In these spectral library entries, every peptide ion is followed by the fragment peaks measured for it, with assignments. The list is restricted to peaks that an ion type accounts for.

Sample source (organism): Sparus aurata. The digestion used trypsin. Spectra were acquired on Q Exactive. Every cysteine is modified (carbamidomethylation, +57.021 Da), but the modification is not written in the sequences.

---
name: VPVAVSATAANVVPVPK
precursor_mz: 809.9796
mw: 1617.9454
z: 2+
mz_values: [129.102,130.086,147.112,169.133,197.127,226.154,244.164,268.164,296.195,339.237,367.232,438.305,440.285,466.300,539.352,823.499,995.586,1066.620,1153.651,1252.720,1323.755]
intensity_values: [42,14,39,39,69,12,100,56,20,27,80,16,66,19,13,12,19,16,57,22,24]
ion: ["y1-H2O","y1-NH3","y1","a2","b2","y2-H2O","y2","int(PVA)","b3","a4","b4","a5","y4","b5","y5","y8","y10","y11","y12","y13","y14"]
Match probability: 0.99

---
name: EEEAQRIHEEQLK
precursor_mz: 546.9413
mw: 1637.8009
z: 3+
mz_values: [129.102,130.086,147.113,231.097,241.082,259.092,260.197,370.124,392.203,488.236,517.298,526.796,540.938,552.759,582.314,617.280,626.344,646.339,681.305,681.809,681.864,682.358,690.864,691.362,725.320,783.399,838.408,975.460,993.473]
intensity_values: [100,41,35,26,27,9,12,10,6,9,7,6,18,9,6,14,24,12,13,15,6,8,17,22,9,9,8,7,7]
ion: ["y1-H2O","y1-NH3","y1","a2","b2-H2O","b2","y2","b3-H2O","y6++","b8-H2O++","y4","y8++","p-H2O+++","b9-H2O++","y9-NH3++","b10-H2O++","y10++","y5","b11-H2O++","b11-H2O++ iso1","y11-H2O++","y11-NH3++","y11++","y11++ iso1","b6-H2O","y6","b7-H2O","b8-H2O","b8"]
Match probability: 0.99